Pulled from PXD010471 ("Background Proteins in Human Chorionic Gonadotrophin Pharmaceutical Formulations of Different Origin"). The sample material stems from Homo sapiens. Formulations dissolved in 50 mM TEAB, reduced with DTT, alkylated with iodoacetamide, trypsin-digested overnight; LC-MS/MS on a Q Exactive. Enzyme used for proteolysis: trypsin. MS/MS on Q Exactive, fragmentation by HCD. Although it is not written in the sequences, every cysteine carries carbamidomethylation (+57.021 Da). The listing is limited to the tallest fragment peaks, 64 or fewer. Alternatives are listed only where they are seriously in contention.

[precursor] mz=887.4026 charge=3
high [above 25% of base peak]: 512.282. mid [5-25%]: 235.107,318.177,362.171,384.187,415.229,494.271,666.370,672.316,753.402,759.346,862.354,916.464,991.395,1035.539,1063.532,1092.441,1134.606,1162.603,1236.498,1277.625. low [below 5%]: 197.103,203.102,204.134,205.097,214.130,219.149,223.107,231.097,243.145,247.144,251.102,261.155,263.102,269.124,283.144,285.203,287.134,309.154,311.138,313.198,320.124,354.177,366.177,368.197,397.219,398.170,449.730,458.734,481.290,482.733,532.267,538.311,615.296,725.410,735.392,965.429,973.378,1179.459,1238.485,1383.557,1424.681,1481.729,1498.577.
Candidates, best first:
1. RVPAGQSYFVDFGSTECSCPPGGGK (confidence 0.85)
2. another sequence or form (confidence 0.15)
Molecular formula: C114H170N32O38S2 | Precursor error: +2.4 ppm | Bonds covered: 9 of 24 | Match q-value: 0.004 | Specificity: one end was not made by the enzyme
What each peak is: 204.13 y2, 243.15 y3-H2O, 261.16 y3, 269.12 internal PGGG, 309.15 internal PPGG, 318.18 y4, 320.12 internal DFG, 354.18 internal PAGQ, 362.17 internal FVD, 366.18 internal PPGGG, 398.17 internal SYF, 415.23 y5, 481.29 b5, 512.28 y6, 672.32 y7, 759.35 y8, 1236.50 y12, 1424.68 b13